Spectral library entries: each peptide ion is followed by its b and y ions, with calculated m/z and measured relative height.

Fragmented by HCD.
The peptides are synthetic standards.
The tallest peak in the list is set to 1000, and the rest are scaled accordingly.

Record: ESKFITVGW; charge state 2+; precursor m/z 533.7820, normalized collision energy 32
205.097	620 y1
262.119	1000 y2
345.177	30 b3
361.187	40 y3
462.235	20 y4
492.245	110 b4
605.329	70 b5
706.377	60 b6
805.445	50 b7
850.482	20 y7
862.467	50 b8

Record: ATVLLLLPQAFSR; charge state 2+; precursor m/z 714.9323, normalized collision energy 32
173.092	30 b2
175.119	30 y1
262.151	10 y2
272.160	140 b3
353.188	20 y6^2+
385.245	170 b4
409.219	20 y3
480.257	10 y4
498.329	130 b5
608.315	20 y5
611.413	70 b6
705.368	1000 y6
818.452	470 y7
931.536	580 y8
1044.620	310 y9
1157.704	120 y10
1256.772	20 y11

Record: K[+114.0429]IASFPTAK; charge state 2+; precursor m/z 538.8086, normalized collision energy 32
147.113	70 y1
218.150	80 y2
319.198	40 y3
356.229	80 b2
416.250	380 y4
427.266	70 b3
514.298	20 b4
563.319	90 y5
650.351	190 y6
661.367	100 b5
721.388	1000 y7
834.472	190 y8
859.467	10 b7
930.504	10 b8

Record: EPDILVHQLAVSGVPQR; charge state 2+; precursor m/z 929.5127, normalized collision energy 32
175.119	250 y1
342.130	62 b3
400.230	438 y3
455.214	125 b4
556.320	125 y5
568.298	188 b5
596.333	312 y11^2+
643.352	312 y6
667.366	125 b6
742.421	188 y7
758.952	125 y14^2+
804.425	125 b7
813.458	375 y8
864.991	125 y16^2+
926.542	500 y9
932.484	62 b8
1054.600	625 y10
1191.659	1000 y11
1290.728	438 y12
1403.812	188 y13

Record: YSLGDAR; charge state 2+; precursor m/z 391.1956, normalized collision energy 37
175.119	360 y1
246.156	1000 y2
251.103	80 b2
361.183	50 y3
418.204	430 y4
531.289	390 y5
618.321	500 y6

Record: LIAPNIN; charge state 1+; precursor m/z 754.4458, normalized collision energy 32
133.061	30 y1
227.175	170 b2
246.145	90 y2
298.213	50 b3
360.188	50 y3
457.241	1000 y4
509.308	100 b5
528.278	270 y5
622.392	80 b6

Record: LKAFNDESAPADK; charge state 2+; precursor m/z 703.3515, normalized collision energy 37
147.113	110 y1
242.186	160 b2
262.140	250 y2
313.223	150 b3
333.177	80 y3
359.174	10 y7^2+
430.230	1000 y4
460.292	10 b4
501.267	150 y5
574.335	10 b5
588.299	120 y6
646.810	90 y12^2+
717.341	80 y7
832.368	80 y8
905.436	10 b8
946.411	100 y9
976.473	30 b9
1093.480	120 y10
1164.517	210 y11

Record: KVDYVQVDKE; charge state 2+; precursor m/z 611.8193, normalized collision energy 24
148.060	476 y1
228.171	286 b2
276.155	786 y2
343.198	548 b3
367.198	71 b6^2+
391.182	476 y3
416.732	24 b7^2+
474.245	24 b8^2+
490.251	262 y4
506.261	143 b4
538.293	191 b9^2+
605.329	452 b5
618.309	357 y5
717.378	238 y6
733.388	262 b6
832.456	500 b7
880.441	381 y7
947.483	1000 b8
995.468	1000 y8
1075.578	143 b9
1094.536	596 y9

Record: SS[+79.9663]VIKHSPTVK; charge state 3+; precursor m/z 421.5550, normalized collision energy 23
147.113	500 y1
222.644	270 y4^2+
246.181	60 y2
255.038	150 b2
266.160	350 y5^2+
334.690	580 y6^2+
366.676	100 b6^2+
398.737	190 y7^2+
410.192	230 b7^2+
444.282	1000 y4
455.279	650 y8^2+
504.814	670 y9^2+
531.314	830 y5
558.776	100 b10^2+
588.313	180 y10^2+
668.373	380 y6

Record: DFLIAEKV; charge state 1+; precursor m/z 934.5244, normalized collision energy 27
246.181	250 y2
263.103	310 b2
375.224	180 y3
376.187	1000 b3
446.261	590 y4
489.271	570 b4
559.345	150 y5
560.308	430 b5
689.350	490 b6
817.445	140 b7
819.497	130 y7

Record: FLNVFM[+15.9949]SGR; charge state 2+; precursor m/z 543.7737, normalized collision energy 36
175.119	178 y1
232.140	67 y2
261.160	689 b2
307.142	44 y5^2+
319.172	244 y3
375.203	489 b3
466.208	311 y4
474.271	22 b4
613.276	1000 y5
621.340	22 b5
712.345	355 y6
826.388	911 y7
939.472	89 y8

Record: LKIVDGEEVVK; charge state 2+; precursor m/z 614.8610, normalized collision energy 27
147.113	60 y1
242.186	460 b2
246.181	50 y2
345.250	30 y3
355.270	220 b3
454.339	60 b4
474.292	30 y4
558.319	260 y10^2+
569.366	80 b5
660.356	190 y6
775.383	320 y7
874.452	650 y8
884.472	20 b8
983.541	70 b9
987.536	1000 y9
1082.609	60 b10

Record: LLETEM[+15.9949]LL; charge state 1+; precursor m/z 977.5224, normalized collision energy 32
227.175	1000 b2
245.186	290 y2
356.218	620 b3
392.221	900 y3
457.266	640 b4
521.264	140 y4
586.308	700 b5
622.312	140 y5
733.344	750 b6
846.428	310 b7